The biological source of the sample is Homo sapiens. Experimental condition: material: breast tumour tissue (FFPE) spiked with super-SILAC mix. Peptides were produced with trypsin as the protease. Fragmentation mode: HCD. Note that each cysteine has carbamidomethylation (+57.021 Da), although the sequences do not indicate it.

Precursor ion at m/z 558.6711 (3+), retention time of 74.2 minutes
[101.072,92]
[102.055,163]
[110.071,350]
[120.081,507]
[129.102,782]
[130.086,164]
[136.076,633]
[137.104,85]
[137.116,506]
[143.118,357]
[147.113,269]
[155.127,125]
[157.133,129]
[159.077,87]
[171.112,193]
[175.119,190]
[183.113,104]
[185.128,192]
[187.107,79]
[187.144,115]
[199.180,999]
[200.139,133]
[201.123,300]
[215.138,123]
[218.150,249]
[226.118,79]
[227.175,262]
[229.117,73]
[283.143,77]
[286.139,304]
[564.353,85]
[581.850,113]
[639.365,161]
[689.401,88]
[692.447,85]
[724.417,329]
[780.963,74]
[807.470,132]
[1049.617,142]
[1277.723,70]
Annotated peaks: imm(F) = 120.081; y1-H2O = 129.102; y1-NH3 = 130.086; int(AV-CO) = 143.118; y1 = 147.113; int(IA-CO) = 157.133; int(AV) = 171.112; int(IA) = 185.128; a2 = 199.180; y2-H2O = 200.139; y2-NH3 = 201.123; y2 = 218.150; b2 = 227.175; int(DI) = 229.117; int(AVD) = 286.139; y5 = 564.353; y10++ = 581.850; y11++ = 639.365; y6 = 692.447; y13++ = 724.417; y14++ = 780.963; y7 = 807.470; y9 = 1049.617; y11 = 1277.723
Call: IIAVDINKDKFAKAK - 99%
Elemental formula: C77H132N20O21
Monoisotopic mass: 1672.9876 Da
Error: +2.3 ppm
Matched intensity: 68%
Bond coverage: 10 of 14
Precursor neutral mass: 1672.991 Da
Stretches of unproven order: A3-V4, N7-K8, F11-K13